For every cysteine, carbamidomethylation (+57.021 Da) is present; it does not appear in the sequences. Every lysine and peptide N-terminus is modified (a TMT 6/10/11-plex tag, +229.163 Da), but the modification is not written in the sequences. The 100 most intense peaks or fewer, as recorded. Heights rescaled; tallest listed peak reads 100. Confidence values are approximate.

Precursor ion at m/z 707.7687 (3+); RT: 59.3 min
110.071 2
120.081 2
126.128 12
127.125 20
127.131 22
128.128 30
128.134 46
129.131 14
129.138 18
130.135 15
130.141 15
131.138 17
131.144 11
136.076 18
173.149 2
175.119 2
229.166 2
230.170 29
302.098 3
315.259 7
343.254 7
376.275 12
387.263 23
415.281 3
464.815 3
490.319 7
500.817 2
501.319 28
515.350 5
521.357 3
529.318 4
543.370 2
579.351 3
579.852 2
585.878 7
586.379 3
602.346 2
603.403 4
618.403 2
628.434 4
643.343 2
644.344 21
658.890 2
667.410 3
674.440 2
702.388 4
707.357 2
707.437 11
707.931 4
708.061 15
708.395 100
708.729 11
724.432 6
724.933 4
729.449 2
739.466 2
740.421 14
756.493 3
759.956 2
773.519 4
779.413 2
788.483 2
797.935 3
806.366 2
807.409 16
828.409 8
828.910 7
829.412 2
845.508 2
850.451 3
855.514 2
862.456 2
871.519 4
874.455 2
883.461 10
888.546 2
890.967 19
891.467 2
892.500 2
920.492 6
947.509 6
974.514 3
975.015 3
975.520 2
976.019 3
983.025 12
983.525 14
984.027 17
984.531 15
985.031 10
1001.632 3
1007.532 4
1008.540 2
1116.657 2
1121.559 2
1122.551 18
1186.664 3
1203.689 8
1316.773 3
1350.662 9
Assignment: LKEVLEYNALGGK (99%)
Molecular formula: C89[13C]12H168N19[15N]3O26 | Precursor mass error: +1.4 ppm | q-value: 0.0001 | Species: Mus musculus | Precursor neutral mass: 2120.284 Da | Order not fixed by the main ion series: K2-E3
Fragment annotation: reporter ion (126.128); reporter ion (127.125); reporter ion (127.131); reporter ion (128.128); reporter ion (128.134); reporter ion (129.131); reporter ion (129.138); reporter ion (130.135); reporter ion (130.141); reporter ion (131.138); reporter ion (131.144); imm Y (136.076); cleaved tag (230.170); a(1) (315.259); b(1) (343.254); y(1) (376.275); b(3)++ (415.281); b(4)++ (464.815); y(3) (490.319); b(5)++ (521.357); b(6)++ (585.878); int KEV (586.379); y(4) (603.403); b(7)++ (667.410); y(5) (674.440); y(11)-H2O++ (702.388); b(8)++ (724.432); b(8)++ isotope (724.933); b(9)++ (759.956); y(6) (788.483)
Probable second peptide in the scan: IGEDYISDLDQLRK, 3+, precursor 708.40. Ions: b(3) (529.318); b(4) (644.344); y(4) (773.519); b(5) (807.409); y(5) (888.546); b(6) (920.492); y(6) (1001.632); y(7) (1116.657); b(8) (1122.551); y(8) (1203.689); y(9) (1316.773); b(10) (1350.662)

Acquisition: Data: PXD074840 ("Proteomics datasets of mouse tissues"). The sample is from Mus musculus. Sample details: strain: C57BL/6N; sex: male and female mixed in TMT set. Digestion: trypsin. The spectra come from Orbitrap Exploris 240, and fragmentation was by HCD.